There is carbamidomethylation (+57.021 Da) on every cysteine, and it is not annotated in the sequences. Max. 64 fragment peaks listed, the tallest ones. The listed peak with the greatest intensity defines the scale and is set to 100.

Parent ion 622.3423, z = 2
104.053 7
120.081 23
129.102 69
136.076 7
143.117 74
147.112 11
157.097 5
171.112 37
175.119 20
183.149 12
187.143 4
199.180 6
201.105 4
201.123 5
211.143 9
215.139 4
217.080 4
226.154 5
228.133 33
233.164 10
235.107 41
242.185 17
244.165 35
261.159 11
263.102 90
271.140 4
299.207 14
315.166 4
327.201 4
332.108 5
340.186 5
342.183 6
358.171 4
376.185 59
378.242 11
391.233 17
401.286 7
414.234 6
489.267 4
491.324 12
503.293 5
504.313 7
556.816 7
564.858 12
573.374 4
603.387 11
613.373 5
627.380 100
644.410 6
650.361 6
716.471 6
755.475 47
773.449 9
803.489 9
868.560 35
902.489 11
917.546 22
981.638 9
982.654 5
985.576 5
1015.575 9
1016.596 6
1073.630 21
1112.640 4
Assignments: {"imm(M)": 104.053, "y1": 175.119, "a2": 201.105, "b3": 342.183, "y10++": 556.816, "y5": 573.374, "y6-NH3": 627.380, "y6": 644.410, "y7": 773.449, "y8": 902.489, "y9": 1015.575, "y10": 1112.640}
Top candidate: MPLEEALTLAR
ID confidence: 0.99
Molecular formula: C54H94N14O17S
Precursor error: +4.7 ppm
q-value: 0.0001
Observed mass: 1242.670 Da
Residues the ladder does not order: L7-A10
Probably mixed in: AVGVNSIVLFPK (2+), giving y1 147.112, b2 171.112, b3 228.133, y2 244.165, b4 327.201, y3 391.233, y4 504.313, y5 603.387, y6 716.471, y8 917.546, y10 1073.630

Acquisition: Sample organism: Arabidopsis thaliana. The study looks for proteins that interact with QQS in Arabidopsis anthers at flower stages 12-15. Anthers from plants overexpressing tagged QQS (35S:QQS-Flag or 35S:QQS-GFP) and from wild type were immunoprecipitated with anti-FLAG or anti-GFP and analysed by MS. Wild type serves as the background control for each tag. Experimental condition: material: anthers; time: flower stage 12-15; genotype: QQS overexpression (35S:QQS-GFP); extract: anti-GFP immunoprecipitation. The peptides result from digestion with trypsin. Note that the data were acquired on LTQ with HCD fragmentation.